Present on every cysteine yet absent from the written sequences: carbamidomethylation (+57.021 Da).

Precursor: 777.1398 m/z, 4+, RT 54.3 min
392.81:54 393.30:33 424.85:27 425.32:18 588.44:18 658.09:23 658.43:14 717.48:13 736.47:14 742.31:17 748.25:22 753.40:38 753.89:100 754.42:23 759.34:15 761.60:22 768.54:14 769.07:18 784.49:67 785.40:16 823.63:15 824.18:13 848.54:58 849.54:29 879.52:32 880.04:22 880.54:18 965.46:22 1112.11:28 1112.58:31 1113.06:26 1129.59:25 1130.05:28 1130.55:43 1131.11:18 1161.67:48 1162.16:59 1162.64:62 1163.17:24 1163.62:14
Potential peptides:
1. GRPPTEPLPDGWIM[Oxidation]TFH[Oxidation]NSGVPVYLHR - very low, 15%
2. GRPPTEPLPDGW[Oxidation]IM[Oxidation]TFHNSGVPVYLHR - very low, 15%
The doubt is over which residue is modified.
Assigned peaks for the leading candidate:
- y6(2+), 392.81
- b8(2+), 424.85
- y3, 425.32
- y4, 588.44
- b7-H2O, 717.48
- y19(3+), 753.40
- y6, 784.49
- y6+i, 785.40
- y21(3+), 823.63
- b8, 848.54
- b8+i, 849.54
- b20(2+), 1112.11
- y19(2+), 1129.59
- b21(2+), 1161.67

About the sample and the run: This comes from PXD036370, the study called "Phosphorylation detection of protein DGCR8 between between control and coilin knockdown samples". Sample: Homo sapiens. The protein sample was treated with trypsin for digestion. Instrument used: Orbitrap Fusion. Fragmentation used: CID. Low-resolution MS/MS; allow 0.5 m/z on fragment masses.